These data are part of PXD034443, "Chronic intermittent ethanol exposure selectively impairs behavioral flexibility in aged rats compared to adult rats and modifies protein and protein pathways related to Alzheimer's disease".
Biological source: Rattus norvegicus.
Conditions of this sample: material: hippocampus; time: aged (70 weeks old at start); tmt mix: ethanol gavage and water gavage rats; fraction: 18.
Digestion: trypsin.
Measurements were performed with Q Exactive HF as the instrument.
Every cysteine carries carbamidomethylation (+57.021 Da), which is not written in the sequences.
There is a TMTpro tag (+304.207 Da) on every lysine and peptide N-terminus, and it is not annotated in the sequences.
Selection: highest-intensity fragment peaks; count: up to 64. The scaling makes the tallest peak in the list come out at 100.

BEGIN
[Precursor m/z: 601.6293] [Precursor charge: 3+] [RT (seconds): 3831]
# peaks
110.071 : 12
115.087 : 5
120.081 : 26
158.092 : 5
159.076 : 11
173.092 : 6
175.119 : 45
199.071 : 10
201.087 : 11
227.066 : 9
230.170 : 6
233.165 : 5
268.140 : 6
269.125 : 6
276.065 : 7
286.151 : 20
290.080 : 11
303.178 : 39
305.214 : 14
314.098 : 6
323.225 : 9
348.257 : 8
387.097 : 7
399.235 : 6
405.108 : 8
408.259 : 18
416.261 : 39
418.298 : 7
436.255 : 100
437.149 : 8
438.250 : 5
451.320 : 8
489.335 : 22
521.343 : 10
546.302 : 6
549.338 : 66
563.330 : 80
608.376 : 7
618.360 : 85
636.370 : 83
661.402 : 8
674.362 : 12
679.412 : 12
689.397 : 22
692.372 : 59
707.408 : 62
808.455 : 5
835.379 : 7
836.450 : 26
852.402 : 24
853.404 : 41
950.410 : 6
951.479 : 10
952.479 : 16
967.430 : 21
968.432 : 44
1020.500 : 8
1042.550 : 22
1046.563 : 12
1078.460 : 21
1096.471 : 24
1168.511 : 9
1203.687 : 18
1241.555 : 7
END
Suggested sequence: MISAEDCEFIQR [99%]
Monoisotopic mass: 1801.8663 Da | Cleavages seen: 11 of 11 | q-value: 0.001 | Protein: V-type proton ATPase subunit H (Atp6v1h, A0A8I5ZWI2) | Protein positions: 41-52 | Protein's organism: Rattus norvegicus | Specificity: one end was not made by the enzyme | Order taken from the database: none
Interpreted peaks: immonium F at 120.08 | y1-NH3 at 158.09 | int(SA) at 159.08 | int(AE-CO) at 173.09 | y1 at 175.12 | int(AE) at 201.09 | int(DC) at 276.07 | y2-NH3 at 286.15 | int(CE) at 290.08 | y2 at 303.18 | tag ion at 305.21 | int(EDC-H2O) at 387.10 | y3-NH3 at 399.24 | int(EDC) at 405.11 | a1 at 408.26 | y3 at 416.26 | b1 at 436.26 | int(CEF) at 437.15 | a2 at 521.34 | y4-NH3 at 546.30 | b2 at 549.34 | y4 at 563.33 | a3 at 608.38 | b3-H2O at 618.36 | b3 at 636.37 | y5-H2O at 674.36 | a4 at 679.41 | b4-H2O at 689.40 | y5 at 692.37 | b4 at 707.41 | a5 at 808.46 | y6-NH3 at 835.38 | b5 at 836.45 | y6 at 852.40 | y7-NH3 at 950.41 | b6 at 951.48 | y7 at 967.43 | y8-H2O at 1078.46 | y8 at 1096.47